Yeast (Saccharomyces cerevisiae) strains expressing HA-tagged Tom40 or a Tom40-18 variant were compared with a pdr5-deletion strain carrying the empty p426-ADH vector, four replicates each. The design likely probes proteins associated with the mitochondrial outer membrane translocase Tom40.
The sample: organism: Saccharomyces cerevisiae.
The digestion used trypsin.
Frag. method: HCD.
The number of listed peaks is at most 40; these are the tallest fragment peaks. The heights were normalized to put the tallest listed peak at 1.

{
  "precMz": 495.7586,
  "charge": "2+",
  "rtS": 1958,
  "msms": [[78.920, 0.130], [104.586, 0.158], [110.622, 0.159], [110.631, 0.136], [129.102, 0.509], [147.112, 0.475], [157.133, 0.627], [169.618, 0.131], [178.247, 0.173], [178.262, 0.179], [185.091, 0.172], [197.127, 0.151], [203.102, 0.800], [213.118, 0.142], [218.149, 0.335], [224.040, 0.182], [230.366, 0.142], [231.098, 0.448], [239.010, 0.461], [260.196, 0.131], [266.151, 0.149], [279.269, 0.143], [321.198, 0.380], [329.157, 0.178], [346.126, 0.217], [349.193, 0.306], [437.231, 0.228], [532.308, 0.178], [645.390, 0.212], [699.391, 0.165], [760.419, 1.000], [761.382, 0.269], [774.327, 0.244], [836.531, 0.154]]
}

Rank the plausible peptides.
TEDIEQKK (98%)

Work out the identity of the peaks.
y1-H2O (129.102), y1 (147.112), a2 (203.102), b2 (231.098), b3 (346.126), y4 (532.308), y5 (645.390), y6 (760.419)

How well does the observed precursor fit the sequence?
The theoretical m/z is 495.7587, which gives an error of -0.3 ppm.